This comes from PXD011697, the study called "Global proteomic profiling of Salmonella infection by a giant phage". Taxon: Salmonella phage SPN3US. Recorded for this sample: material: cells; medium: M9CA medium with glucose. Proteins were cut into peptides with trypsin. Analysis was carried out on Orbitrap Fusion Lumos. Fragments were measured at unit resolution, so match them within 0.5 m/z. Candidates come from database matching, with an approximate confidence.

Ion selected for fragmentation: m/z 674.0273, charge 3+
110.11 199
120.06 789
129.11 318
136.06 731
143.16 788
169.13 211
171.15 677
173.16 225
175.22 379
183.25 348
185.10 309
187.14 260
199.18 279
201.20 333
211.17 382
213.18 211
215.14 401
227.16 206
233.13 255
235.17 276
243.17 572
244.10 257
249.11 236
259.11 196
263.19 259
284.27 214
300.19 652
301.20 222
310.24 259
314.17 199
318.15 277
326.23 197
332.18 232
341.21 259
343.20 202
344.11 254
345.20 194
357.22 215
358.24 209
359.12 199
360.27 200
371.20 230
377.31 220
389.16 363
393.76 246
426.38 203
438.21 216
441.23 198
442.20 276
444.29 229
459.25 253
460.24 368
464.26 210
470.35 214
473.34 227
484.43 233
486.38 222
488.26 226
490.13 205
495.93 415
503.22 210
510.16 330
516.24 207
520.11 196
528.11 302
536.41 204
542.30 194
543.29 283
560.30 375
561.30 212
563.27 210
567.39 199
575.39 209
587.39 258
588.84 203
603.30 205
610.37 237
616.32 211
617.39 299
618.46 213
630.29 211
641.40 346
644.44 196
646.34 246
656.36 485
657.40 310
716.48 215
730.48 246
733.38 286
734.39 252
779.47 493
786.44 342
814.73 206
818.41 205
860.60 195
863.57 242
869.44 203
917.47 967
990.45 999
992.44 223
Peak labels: {"y1 +R": 175.22, "y3 +HF": 459.25, "y7": 917.47, "y12++": 779.47, "b2 +GL": 171.15, "b3 +E": 300.19, "b8": 990.45, "b8++": 495.93, "y3-H2O": 441.23, "y3-NH3": 442.20, "a2": 143.16, "b5-H2O or y4-H2O": 542.30, "y4 or b5": 560.30, "imm(H)": 110.11, "imm(F)": 120.06, "imm(Y)": 136.06}
Peptide call: GLEYPLVW[Dioxidation]LPFITHFR
Reliability: medium, 80%